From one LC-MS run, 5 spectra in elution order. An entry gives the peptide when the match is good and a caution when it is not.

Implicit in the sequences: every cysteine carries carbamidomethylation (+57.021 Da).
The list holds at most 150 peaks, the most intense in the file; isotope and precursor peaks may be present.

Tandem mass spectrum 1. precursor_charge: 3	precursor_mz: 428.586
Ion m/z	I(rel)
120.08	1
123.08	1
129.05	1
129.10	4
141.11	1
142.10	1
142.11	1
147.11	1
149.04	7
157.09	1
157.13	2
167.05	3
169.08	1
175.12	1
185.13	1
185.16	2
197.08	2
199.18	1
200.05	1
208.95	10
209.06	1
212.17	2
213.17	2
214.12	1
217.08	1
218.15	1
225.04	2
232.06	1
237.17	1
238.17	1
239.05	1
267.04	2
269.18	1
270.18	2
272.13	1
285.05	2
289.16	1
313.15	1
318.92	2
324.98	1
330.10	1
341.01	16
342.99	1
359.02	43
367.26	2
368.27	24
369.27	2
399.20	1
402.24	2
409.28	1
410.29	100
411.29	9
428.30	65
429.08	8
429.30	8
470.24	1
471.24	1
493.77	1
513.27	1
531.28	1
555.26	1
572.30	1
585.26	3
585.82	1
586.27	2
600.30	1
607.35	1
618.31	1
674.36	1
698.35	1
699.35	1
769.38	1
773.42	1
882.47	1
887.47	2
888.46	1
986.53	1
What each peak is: 147.11: y1, 218.15: y2, 674.36: y6, 773.42: y7, 887.47: y8, 986.53: y9, 493.77: y9++, 185.13: b2, 129.10: y1-H2O, 600.30: y5-NH3, 157.13: a2, 888.46: y8 isotope
Sequence: LAIVNVGRQDAK (highly likely)
Molecular formula: C55H98N18O17
Bonds covered: 7 of 11

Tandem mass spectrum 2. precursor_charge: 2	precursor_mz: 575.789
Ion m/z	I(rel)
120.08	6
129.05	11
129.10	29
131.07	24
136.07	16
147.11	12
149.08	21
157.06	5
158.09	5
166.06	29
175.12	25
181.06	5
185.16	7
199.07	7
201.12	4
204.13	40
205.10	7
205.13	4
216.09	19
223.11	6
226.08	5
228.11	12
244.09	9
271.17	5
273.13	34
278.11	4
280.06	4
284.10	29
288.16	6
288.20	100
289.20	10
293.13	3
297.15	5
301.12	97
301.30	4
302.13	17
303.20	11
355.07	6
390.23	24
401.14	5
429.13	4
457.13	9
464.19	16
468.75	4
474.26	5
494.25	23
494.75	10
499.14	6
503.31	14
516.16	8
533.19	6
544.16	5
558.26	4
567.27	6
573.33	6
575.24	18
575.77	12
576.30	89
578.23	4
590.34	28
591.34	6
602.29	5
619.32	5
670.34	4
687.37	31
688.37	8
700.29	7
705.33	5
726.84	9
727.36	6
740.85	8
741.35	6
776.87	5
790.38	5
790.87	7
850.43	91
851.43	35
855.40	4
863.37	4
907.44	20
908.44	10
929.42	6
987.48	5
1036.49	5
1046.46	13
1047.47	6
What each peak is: 175.12: y1, 288.20: y2, 474.26: y4, 573.33: y5, 687.37: y6, 850.43: y7, 987.48: y8, 494.25: y8++, 301.12: b2, 464.19: b3, 578.23: b4, 158.09: y1-NH3, 271.17: y2-NH3, 670.34: y6-NH3, 273.13: a2, 278.11: internal YN, 136.07: immonium Y, 289.20: y2 isotope, 302.13: b2 isotope, 494.75: y8++ isotope, 688.37: y6 isotope, 851.43: y7 isotope
Sequence: YHYNVADIR (about even); YHYNVADLR (about even)
Mass alone cannot separate the I and L versions.

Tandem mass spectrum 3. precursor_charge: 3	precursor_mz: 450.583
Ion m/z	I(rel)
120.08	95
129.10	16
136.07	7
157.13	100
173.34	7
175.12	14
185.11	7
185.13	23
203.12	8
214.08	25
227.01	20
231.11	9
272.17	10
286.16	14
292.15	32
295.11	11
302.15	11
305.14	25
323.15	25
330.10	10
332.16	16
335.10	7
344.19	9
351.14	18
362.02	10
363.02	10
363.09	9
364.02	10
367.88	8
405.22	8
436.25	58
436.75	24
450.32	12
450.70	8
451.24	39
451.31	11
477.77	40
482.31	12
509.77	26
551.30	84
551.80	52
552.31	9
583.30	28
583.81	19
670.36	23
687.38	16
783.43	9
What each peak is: 175.12: y1, 272.17: y2, 687.38: y6, 344.19: y6++, 436.25: y8++, 509.77: y9++, 583.30: y10++, 185.13: b2, 670.36: y6-NH3, 477.77: y9-CH4SO++, 551.30: y10-CH4SO++, 157.13: a2, 295.11: internal FM[Oxidation], 332.16: internal M[Oxidation]AI, 120.08: immonium F, 436.75: y8++ isotope, 551.80: y10-CH4SO++ isotope, 552.31: y10-CH4SO++ 2nd isotope, 583.81: y10++ isotope
Sequence: AIFM[Oxidation]AISATRPR (highly likely)
Molecular formula: C59H100N18O16S
Bonds covered: 6 of 11

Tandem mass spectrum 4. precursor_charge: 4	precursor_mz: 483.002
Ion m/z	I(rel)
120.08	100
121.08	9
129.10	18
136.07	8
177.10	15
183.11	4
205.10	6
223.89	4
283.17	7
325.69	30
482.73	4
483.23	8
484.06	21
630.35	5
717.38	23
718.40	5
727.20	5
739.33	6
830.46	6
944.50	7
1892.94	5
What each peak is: 630.35: y5, 717.38: y6, 830.46: y7, 944.50: y8, 205.10: b2, 129.10: y1-H2O, 177.10: a2, 120.08: immonium F, 136.07: immonium Y, 121.08: immonium F isotope
Sequence: FGFNKYEVNLSTRPEK (highly likely)
Molecular formula: C88H133N23O26
Bonds covered: 5 of 15

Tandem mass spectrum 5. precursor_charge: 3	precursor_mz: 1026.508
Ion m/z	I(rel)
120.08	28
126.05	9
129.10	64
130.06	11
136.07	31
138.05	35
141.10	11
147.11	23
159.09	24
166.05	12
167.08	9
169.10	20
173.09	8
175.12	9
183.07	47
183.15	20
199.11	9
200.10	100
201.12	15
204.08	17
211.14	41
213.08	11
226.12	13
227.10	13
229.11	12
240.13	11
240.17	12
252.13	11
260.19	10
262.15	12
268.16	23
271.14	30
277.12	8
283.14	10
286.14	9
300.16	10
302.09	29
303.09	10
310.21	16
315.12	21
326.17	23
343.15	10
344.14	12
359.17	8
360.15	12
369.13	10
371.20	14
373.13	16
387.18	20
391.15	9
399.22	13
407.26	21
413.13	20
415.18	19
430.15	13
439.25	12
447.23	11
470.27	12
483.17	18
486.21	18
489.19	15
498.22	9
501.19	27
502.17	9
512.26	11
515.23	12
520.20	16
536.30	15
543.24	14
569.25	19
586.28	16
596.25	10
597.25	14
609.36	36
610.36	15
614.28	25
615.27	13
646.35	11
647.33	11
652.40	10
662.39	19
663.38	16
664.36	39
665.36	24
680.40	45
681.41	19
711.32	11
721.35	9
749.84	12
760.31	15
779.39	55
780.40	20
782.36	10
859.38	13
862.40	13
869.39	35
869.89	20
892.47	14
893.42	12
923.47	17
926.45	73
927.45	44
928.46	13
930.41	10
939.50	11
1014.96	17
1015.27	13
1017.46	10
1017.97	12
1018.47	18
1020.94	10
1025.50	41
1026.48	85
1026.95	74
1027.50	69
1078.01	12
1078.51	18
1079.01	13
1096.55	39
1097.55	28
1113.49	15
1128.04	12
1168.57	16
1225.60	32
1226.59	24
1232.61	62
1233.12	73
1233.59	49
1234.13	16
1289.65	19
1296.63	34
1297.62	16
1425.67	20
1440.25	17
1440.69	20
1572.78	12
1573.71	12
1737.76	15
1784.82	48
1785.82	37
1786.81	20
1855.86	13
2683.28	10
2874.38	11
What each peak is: 147.11: y1, 260.19: y2, 407.26: y3, 536.30: y4, 664.36: y5, 779.39: y6, 926.45: y7, 1096.55: y9, 1225.60: y10, 1296.63: y11, 1425.67: y12, 1784.82: y15, 1855.86: y16, 1078.01: y19++, 1232.61: y22++, 200.10: b2, 271.14: b3, 501.19: b5, 614.28: b6, 711.32: b7, 923.47: b9, 129.10: y1-H2O, 646.35: y5-H2O, 647.33: y5-NH3, 183.07: b2-NH3, 483.17: b5-H2O, 596.25: b6-H2O, 597.25: b6-NH3, 1018.47: b20-NH3++, 586.28: a6, 302.09: internal ADD, 310.21: internal PLV, 326.17: internal DLP, 344.14: internal DDL, 360.15: internal PDF, 371.20: internal GNKA, 415.18: internal ADDL, 430.15: internal QADD, 439.25: internal DLPL, 489.19: internal PDFE, 520.20: internal FDQE, 609.36: internal PLVGNK, 120.08: immonium F, 665.36: y5 isotope, 780.40: y6 isotope, 927.45: y7 isotope, 1078.51: y19++ isotope, 1079.01: y19++ 2nd isotope, 1097.55: y9 isotope, 1226.59: y10 isotope, 1233.12: y22++ isotope, 1785.82: y15 isotope, 1786.81: y15 2nd isotope
Sequence: AQADDLPLVGNKAPDFEAEAVFDQEFIK (almost certain)
Molecular formula: C139H209N33O46
Bonds covered: 19 of 27

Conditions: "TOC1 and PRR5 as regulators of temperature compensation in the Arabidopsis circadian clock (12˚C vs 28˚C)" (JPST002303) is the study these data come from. The sample was sourced from Arabidopsis thaliana. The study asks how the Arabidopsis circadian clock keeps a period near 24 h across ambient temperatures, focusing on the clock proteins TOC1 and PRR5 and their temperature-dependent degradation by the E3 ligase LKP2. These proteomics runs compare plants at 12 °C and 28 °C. Proteolysis: trypsin. Acquired on Orbitrap Exploris 480 with HCD.